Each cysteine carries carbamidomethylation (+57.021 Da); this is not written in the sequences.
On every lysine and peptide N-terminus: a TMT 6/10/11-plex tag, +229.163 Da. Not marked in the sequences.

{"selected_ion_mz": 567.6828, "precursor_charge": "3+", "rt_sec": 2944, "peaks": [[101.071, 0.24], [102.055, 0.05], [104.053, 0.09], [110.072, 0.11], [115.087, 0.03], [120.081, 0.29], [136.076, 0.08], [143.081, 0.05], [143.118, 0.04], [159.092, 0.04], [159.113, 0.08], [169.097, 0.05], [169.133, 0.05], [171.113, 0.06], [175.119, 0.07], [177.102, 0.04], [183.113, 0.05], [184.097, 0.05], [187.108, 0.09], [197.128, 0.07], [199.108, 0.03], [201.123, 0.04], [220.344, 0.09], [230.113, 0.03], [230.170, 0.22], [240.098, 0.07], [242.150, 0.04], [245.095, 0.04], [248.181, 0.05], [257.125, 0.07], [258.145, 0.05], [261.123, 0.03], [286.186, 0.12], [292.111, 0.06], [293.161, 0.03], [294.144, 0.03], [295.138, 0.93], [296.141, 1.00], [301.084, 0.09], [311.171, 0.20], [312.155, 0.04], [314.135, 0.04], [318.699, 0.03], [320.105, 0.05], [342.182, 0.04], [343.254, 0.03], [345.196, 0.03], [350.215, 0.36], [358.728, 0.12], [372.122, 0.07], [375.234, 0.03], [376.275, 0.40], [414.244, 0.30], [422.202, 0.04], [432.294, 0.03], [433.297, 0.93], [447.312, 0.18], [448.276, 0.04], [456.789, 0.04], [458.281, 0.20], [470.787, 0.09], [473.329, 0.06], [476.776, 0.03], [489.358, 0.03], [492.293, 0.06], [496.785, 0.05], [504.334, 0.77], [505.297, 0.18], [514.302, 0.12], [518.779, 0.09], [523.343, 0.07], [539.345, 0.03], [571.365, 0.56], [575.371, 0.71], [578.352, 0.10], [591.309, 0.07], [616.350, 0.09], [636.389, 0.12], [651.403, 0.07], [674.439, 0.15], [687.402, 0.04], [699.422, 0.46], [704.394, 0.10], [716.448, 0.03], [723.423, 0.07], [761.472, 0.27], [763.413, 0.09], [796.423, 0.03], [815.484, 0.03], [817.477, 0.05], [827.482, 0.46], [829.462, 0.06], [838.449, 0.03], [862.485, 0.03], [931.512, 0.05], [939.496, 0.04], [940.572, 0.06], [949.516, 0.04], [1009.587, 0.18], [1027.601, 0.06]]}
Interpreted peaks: y1 +K (376.275); y2 +G (433.297); y3 +A (504.334); y4 +A (575.371); y5 +V (674.439); y6 +S (761.472); b1 +D (345.196); b2 +L (458.281); b3 +L (571.365); b4 +Q (699.422); b5 +Q (827.482); b6 +I (940.572); b7 +S (1027.601); b7-H2O (1009.587); internal VAA (242.150); internal SVA (258.145); immonium Q (101.071); tag ion (230.170)
Possible sequences:
1) DLLQQISVAAGK, probability 0.99
Chemical formula: C70[13C]8H135N17[15N]2O22
Intensity explained: 43%
Bond coverage: 11 of 11
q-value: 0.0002

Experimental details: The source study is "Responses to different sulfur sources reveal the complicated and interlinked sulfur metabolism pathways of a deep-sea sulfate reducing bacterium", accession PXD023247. The sample originates from Oceanidesulfovibrio marinus. Experimental condition: run type: fraction series; strain: CS1; material: cells. The proteins underwent trypsin digestion. The spectra come from Q Exactive Plus, and fragmentation was by HCD.